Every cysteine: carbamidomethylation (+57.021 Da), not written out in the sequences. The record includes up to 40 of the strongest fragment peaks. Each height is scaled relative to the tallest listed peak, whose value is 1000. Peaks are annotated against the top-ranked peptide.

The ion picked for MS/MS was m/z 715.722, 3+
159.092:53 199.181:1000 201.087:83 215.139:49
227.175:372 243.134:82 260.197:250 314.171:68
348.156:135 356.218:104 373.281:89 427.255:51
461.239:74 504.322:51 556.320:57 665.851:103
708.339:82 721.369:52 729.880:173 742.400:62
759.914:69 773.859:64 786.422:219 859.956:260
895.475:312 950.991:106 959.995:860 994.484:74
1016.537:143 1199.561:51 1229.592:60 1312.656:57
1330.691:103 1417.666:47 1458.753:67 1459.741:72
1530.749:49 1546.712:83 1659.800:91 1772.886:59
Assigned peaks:
* 199.181 = a2+
* 959.995 = y16++
* 227.175 = b2+
* 895.475 = y15++
* 859.956 = y14++
* 260.197 = y2+
* 786.422 = y13++
* 729.880 = y12++
* 1016.537 = y17++
* 348.156 = int. EAF
* 950.991 = y16-H2O++
* 356.218 = b3+
* 665.851 = y11++
* 1330.691 = y11+
* 373.281 = y3+
* 201.087 = int. EA
* 243.134 = int. IE
* 461.239 = int. IEAF
* 314.171 = int. IEA
* 1458.753 = y12+
* 1772.886 = b15+
* 159.092 = Imm-W
* 721.369 = y12-NH3++
* 427.255 = b4+
* 504.322 = y4+
* 215.139 = int. IE-CO
Proposed peptides: {"IIEAFLQSGNRPEWMILK": "99%"}
Intensity explained: 84%; Cleavages seen: 10 of 17; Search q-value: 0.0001; Residues the ladder does not order: S8-W14, L17-K18

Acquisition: The sample is from Methylocystis hydrogenophila. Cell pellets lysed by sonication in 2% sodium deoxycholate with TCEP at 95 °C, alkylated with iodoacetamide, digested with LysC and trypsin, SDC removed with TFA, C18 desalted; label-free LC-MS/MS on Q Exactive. Experimental condition: strain: SC2; material: cells. Proteolytic enzyme: trypsin. Mass spectrometer used: Q Exactive.